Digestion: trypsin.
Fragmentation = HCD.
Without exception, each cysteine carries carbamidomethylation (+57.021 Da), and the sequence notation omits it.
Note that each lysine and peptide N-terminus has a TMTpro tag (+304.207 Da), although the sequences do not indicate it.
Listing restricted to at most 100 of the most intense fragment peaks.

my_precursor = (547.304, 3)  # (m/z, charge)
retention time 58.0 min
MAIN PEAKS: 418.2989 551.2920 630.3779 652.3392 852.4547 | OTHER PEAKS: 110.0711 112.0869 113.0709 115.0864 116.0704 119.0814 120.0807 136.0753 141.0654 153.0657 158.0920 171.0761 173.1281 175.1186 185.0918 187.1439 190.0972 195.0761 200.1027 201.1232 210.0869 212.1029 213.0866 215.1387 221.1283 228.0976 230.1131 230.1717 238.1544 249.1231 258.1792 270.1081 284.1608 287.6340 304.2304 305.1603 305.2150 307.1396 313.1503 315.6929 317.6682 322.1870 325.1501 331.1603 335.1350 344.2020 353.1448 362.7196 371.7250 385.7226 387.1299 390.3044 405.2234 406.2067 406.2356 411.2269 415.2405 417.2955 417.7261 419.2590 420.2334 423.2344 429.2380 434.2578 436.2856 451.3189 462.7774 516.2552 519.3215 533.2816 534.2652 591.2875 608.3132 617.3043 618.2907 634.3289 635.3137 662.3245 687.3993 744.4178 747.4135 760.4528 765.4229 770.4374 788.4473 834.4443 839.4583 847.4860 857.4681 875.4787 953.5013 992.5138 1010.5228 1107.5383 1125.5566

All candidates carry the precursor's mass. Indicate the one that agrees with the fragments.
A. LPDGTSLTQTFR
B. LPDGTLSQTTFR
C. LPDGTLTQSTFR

Answer: A, LPDGTSLTQTFR. The number of matched b and y ions is 15 for A, 12 for B and 11 for C.

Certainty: almost certain, 99%
Peaks accounted for:
Imm-R-NH3: 112.0869
Imm-F: 120.0807
y1-NH3: 158.0920
internal-SL-CO: 173.1281
y1: 175.1186
internal-PD-CO: 185.0918
internal-LT-CO: 187.1439
internal-SL: 201.1232
internal-TQ-H2O: 212.1029
internal-PD: 213.0866
internal-LT: 215.1387
internal-TF-CO: 221.1283
internal-TQ: 230.1131
internal-TF: 249.1231
internal-PDG: 270.1081
y2-NH3: 305.1603
whole tag: 305.2150
internal-TQT-H2O: 313.1503
y5-H2O++: 317.6682
y2: 322.1870
internal-TQT: 331.1603
a1: 390.3044
y3-H2O: 405.2234
y3-NH3: 406.2067
y7-H2O++: 417.7261
b1: 418.2989
y3: 423.2344
y4-H2O: 533.2816
y4-NH3: 534.2652
y4: 551.2920
b3: 630.3779
y5-H2O: 634.3289
y5-NH3: 635.3137
y5: 652.3392
b4: 687.3993
y6-H2O: 747.4135
a5: 760.4528
y6: 765.4229
b5-H2O: 770.4374
b5: 788.4473
y7-H2O: 834.4443
a6: 847.4860
y7: 852.4547
b6-H2O: 857.4681
b6: 875.4787
y8: 953.5013
y9-H2O: 992.5138
y9: 1010.5228
y10-H2O: 1107.5383
y10: 1125.5566